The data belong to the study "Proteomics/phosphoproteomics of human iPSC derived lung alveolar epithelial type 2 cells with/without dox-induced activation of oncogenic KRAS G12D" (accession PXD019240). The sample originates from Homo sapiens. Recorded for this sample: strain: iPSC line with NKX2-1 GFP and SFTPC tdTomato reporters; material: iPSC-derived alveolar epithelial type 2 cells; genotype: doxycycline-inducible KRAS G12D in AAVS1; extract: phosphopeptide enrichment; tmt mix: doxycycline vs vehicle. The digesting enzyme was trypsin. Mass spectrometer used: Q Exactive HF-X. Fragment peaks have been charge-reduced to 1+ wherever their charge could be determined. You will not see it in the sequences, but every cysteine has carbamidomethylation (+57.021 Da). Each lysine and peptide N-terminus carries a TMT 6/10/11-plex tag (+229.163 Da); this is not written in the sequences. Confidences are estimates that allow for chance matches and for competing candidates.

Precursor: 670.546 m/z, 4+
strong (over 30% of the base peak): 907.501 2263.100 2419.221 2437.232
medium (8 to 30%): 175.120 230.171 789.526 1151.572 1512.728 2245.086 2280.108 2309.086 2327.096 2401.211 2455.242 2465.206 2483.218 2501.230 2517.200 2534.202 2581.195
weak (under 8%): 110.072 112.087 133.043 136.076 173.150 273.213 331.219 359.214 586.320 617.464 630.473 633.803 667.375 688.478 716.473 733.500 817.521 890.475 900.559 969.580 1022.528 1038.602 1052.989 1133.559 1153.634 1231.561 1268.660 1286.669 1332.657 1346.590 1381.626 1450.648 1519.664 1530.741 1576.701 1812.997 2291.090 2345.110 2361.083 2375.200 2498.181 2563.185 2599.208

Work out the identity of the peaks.
Imm-R-NH3 112.087, Imm-C(cam) 133.043, y1 175.120, whole tag 230.171, a1 331.219, b1 359.214, y9++ 633.803, a2 688.478, b2 716.473, a3 789.526, b3 817.521, y6-NH3 890.475, b4-CH4SO 900.559, y6 907.501, y7 1022.528, y8-H2O 1133.559, y8 1151.572, y10 1381.626, y11-H3PO4 1450.648

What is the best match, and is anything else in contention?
{"EKTM(ox)S(ph)S(ph)DDEDCSAKGR": "95%"}

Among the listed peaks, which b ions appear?
b1, b2 and b3.

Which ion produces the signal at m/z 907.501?
m/z 907.501 is y6: the last 6 residues (CSAKGR), charge 1+.

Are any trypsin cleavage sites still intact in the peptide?
2 altogether: after K2 and K14.

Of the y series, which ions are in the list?
y1, y6, y7, y8, y9 and y10.